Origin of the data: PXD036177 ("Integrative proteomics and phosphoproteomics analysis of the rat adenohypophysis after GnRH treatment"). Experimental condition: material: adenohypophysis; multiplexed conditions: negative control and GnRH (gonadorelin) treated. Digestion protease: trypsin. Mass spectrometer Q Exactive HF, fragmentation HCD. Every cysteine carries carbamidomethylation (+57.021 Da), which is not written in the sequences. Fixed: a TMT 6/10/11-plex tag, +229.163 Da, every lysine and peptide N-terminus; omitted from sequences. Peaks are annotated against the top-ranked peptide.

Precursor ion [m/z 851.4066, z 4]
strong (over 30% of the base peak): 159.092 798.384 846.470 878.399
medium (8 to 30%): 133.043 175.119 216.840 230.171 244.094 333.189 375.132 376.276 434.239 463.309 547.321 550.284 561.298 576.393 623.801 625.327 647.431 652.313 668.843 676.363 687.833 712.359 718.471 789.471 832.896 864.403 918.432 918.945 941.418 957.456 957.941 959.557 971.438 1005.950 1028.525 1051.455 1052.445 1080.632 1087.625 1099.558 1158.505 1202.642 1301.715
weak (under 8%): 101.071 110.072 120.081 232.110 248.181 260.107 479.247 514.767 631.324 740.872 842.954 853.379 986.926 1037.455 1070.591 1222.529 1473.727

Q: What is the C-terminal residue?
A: Residue: arginine (R).

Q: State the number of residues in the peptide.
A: 25 amino acid residues.

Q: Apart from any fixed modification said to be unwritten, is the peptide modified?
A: No, none.

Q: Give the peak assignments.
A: 175.119 [y1 +R], 333.189 [y3 +GT], 434.239 [y4 +T], 547.321 [y5 +L], 676.363 [y6 +E], 846.470 [y8 +GL], 959.557 [y9 +L], 1202.642 [y11 +DQ], 1301.715 [y12 +V], 718.471 [b2 +KM], 561.298 [b5++ +QCD], 625.327 [b6++ +Q], 668.843 [b7++ +S], 712.359 [b8++ +S], 740.872 [b9++ +G], 798.384 [b10++ +D], 878.399 [b11++ +C], 971.438 [b12++ +W], 1051.455 [b13++ +C], 1158.505 [b15++ +VD], 1222.529 [b16++ +Q], 1070.591 [y10-NH3], 232.110 [MQ-CO internal], 244.094 [DQ internal], 260.107 [MQ internal], 375.132 [CVD internal], 101.071 [imm. Q], 133.043 [imm. C(cam)], 159.092 [imm. W], 230.171 [intact tag]

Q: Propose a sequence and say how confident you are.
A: KMQCDQSSGDCWCVDQLGLELTGTR [0.99]

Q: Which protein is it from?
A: SPARC/osteonectin, cwcv and kazal like domains proteoglycan 2 (Spock2, A0ABK0M3A9), residues 344 to 368.

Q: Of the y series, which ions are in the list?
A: y1, y3, y4, y5, y6, y8, y9, y11 and y12.

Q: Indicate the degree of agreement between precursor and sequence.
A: Calculated m/z 851.4042 implies an error of +2.8 ppm.

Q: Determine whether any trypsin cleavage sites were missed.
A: Missed cleavage count: 1; located after K1.